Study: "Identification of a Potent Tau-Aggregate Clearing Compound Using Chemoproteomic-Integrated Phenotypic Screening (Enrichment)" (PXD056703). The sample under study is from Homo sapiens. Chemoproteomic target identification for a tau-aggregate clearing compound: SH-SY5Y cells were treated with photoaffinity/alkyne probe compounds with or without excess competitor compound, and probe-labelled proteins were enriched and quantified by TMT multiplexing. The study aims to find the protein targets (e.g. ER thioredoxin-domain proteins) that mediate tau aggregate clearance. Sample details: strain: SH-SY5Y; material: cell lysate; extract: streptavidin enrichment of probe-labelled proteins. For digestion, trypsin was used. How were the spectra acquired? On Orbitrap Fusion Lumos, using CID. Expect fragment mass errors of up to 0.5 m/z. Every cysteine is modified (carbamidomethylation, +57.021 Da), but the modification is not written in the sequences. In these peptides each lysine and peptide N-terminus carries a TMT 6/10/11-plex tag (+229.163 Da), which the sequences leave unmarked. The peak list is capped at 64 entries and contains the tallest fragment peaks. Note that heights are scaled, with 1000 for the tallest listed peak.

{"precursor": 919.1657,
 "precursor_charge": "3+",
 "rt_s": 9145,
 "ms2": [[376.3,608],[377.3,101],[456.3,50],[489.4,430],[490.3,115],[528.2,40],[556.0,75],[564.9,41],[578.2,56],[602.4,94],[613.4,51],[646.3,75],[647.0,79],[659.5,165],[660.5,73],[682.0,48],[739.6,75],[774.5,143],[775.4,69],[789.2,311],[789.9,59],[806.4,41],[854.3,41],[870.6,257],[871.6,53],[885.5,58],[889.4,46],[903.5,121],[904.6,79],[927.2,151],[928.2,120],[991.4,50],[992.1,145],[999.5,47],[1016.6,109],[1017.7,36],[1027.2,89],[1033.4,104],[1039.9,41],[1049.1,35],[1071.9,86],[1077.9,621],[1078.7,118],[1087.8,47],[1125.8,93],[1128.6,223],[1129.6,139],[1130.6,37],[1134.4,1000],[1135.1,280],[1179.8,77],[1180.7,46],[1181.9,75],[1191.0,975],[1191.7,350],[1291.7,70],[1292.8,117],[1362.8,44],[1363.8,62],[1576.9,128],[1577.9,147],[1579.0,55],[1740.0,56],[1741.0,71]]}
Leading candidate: IINDDQSLYADVYLEDGLIK
ID confidence: secure, 99%
PTMs: only the fixed ones
Monoisotopic mass: 2754.4733 Da
Precursor mass error: +0.7 ppm
Intensity explained: 74%
Species: Homo sapiens
Order not fixed by the main ion series: I1-I2, N3-S7
Peak annotations: 376.3 is y1 | 489.4 is y2 | 602.4 is y3 | 659.5 is y4 | 774.5 is y5 | 903.5 is y6 | 1016.6 is y7 | 1179.8 is y8 | 1741.0 is y13 | 456.3 is b2 | 1128.6 is b8 | 1291.7 is b9 | 1362.8 is b10 | 682.0 is b10++ | 739.6 is b11++ | 1576.9 is b12 | 789.2 is b12++ | 1740.0 is b13 | 870.6 is b13++ | 927.2 is b14++ | 1049.1 is b16++ | 1077.9 is b17++ | 1134.4 is b18++ | 1191.0 is b19++ | 885.5 is y6-H2O | 1027.2 is y16-H2O++ | 1039.9 is b16-H2O++ | 377.3 is y1 M+1 | 490.3 is y2 M+1 | 660.5 is y4 M+1 | 775.4 is y5 M+1 | 904.6 is y6 M+1 | 1017.7 is y7 M+1 | 1129.6 is b8 M+1 | 1180.7 is y8 M+1 | 1577.9 is b12 M+1